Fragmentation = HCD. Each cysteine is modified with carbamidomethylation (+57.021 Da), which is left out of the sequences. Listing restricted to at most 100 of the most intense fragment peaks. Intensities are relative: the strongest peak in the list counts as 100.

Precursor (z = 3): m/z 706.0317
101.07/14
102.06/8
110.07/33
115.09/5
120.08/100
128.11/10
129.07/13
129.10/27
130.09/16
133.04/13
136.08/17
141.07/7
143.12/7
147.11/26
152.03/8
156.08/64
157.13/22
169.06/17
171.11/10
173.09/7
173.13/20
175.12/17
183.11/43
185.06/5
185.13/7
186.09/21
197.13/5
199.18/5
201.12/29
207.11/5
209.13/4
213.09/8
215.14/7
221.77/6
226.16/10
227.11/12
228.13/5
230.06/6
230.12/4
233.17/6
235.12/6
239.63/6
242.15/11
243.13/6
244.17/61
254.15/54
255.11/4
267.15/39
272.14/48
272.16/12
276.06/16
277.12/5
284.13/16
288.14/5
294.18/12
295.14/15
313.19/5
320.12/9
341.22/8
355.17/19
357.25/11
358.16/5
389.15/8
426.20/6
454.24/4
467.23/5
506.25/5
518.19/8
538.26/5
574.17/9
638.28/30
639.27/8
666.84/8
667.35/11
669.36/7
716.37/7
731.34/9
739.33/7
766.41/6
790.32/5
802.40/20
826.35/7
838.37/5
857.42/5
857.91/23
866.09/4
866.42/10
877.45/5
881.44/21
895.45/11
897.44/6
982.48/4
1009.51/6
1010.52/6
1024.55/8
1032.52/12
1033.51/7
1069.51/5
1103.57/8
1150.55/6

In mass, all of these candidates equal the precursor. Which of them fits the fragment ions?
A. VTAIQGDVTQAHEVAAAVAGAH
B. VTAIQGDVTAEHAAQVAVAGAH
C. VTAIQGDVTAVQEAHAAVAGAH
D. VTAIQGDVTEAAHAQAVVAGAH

Answer: A
Tally of matched b and y ions: 16 for A, 11 for B, 12 for C and 11 for D.

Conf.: 99%
Fragment annotation: imm Q at 101.07, imm E at 102.06, imm H at 110.07, y1 at 156.08, a2 at 173.13, b2-H2O at 183.11, b2 at 201.12, y2 at 227.11, internal VAG at 228.13, internal VAA at 242.15, a3 at 244.17, b3-H2O at 254.15, b3 at 272.16, y3 at 284.13, internal AIQ at 313.19, y4 at 355.17, y5 at 454.24, y14 2+ at 666.84, y8 at 667.35, y15 2+ at 716.37, y9 at 766.41, y17 2+ at 802.40, y18-H2O 2+ at 857.42, y18-NH3 2+ at 857.91, y18 2+ at 866.42, y10-H2O at 877.45, y10 at 895.45, y11 at 1032.52, y12 at 1103.57